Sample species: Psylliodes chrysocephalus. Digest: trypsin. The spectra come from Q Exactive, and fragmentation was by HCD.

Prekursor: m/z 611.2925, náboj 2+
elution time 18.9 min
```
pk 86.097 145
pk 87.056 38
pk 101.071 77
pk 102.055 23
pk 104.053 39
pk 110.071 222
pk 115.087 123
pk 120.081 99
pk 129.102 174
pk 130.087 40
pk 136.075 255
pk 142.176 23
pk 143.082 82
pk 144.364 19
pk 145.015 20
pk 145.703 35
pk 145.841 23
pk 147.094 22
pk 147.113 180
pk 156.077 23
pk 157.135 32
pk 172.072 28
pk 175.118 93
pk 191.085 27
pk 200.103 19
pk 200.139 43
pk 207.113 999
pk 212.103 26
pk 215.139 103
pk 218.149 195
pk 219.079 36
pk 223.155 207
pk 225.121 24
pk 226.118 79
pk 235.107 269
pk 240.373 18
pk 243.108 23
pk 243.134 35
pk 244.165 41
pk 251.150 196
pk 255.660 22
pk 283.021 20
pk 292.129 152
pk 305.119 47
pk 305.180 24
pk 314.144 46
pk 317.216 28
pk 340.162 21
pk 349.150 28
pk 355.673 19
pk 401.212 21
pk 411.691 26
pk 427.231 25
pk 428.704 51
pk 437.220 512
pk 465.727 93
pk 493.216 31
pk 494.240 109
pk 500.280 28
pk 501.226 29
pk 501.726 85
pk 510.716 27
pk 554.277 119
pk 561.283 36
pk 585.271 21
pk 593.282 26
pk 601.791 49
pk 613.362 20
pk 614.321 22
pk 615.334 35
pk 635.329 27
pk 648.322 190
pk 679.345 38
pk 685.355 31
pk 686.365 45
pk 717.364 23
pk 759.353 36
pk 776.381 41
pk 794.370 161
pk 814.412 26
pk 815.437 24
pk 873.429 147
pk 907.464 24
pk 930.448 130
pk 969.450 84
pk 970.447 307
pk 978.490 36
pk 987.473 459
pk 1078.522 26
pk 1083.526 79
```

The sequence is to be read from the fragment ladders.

Precursor neutral mass is 1220.570 Da (m/z 611.2925, charge state 2+).

The y series is read from the C-terminus and starts from water plus a proton (19.018):
y1 147.113: +128.095 = K
y2 218.149: +71.036 = A
y3 317.216: +99.067 = V
y5 561.283: +244.067 = maybe D + E; order not shown
y6 648.322: +87.039 = S
y7 776.381: +128.059 = Q
y8 873.429: +97.048 = P
y9 930.448: +57.019 = G
y10 987.473: +57.025 = G
Whole peptide (MH+) minus the last y ion: 234.10 = maybe A + Y, or F + S, or H + P; order not shown

b ions: N-terminus first, starting mass one proton (1.007):
b2 235.107: +234.100 = maybe A + Y, or F + S, or H + P; order not shown
b3 292.129: +57.022 = G
b4 349.150: +57.021 = G

Result: <gap 234.100>GGPQS<gap 244.067>VAK, incomplete where a mass is shown.

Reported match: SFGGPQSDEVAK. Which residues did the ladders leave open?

SF accounts for the 234.100 gap (calc. 234.100).
DE accounts for the 244.067 gap (calc. 244.070).
Whole peptide: calculated 1220.567 Da, measured 1220.570.

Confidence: 99%
What each peak is: imm(Q) (101.07) | imm(E) (102.06) | imm(F) (120.08) | y1-H2O (129.10) | y1-NH3 (130.09) | y1 (147.11) | y2-H2O (200.14) | a2 (207.11) | internal GGP (212.10) | y2 (218.15) | internal PQ (226.12) | b2 (235.11) | b3 (292.13) | y3 (317.22) | internal GGPQ (340.16) | b4 (349.15) | y8-NH3(2+) (428.70) | y8(2+) (437.22) | y9(2+) (465.73) | y10(2+) (494.24) | y5 (561.28) | y6 (648.32) | y7-NH3 (759.35) | y7 (776.38) | y8 (873.43) | y9 (930.45) | y10-NH3 (970.45) | y10 (987.47)